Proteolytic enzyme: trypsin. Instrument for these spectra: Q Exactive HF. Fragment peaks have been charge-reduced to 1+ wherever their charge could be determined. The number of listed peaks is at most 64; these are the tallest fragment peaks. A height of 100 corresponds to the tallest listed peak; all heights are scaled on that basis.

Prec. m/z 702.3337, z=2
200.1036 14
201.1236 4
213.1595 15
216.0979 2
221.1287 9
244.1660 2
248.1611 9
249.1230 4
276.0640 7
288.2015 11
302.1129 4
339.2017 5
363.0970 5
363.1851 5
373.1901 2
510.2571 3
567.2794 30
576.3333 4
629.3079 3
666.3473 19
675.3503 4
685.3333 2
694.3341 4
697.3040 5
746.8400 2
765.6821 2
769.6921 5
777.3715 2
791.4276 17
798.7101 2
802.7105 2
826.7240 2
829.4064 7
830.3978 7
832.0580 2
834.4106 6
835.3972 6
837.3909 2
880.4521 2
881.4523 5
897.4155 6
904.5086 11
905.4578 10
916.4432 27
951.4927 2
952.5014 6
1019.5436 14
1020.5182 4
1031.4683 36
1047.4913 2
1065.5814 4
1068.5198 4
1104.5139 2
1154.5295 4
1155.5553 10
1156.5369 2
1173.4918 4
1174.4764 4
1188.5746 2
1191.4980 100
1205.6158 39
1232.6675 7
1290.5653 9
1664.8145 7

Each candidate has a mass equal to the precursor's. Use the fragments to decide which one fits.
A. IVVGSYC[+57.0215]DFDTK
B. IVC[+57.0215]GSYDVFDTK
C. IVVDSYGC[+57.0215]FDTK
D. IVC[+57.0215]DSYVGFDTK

Option: D; peptide: IVC[+57.0215]DSYVGFDTK. Count of matched b and y ions: 6 for A, 8 for B, 6 for C and 13 for D.

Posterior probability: 99%
Fragment matches:
b2	213.1595
y2	248.1611
int. C[+57.0215]D	276.0640
int. C[+57.0215]DS	363.0970
y3	363.1851
b3	373.1901
y4	510.2571
y5	567.2794
y6	666.3473
y7	829.4064
b7	837.3909
y8	916.4432
y9	1031.4683
y10-H2O	1173.4918
y10-NH3	1174.4764
y10	1191.4980
y11	1290.5653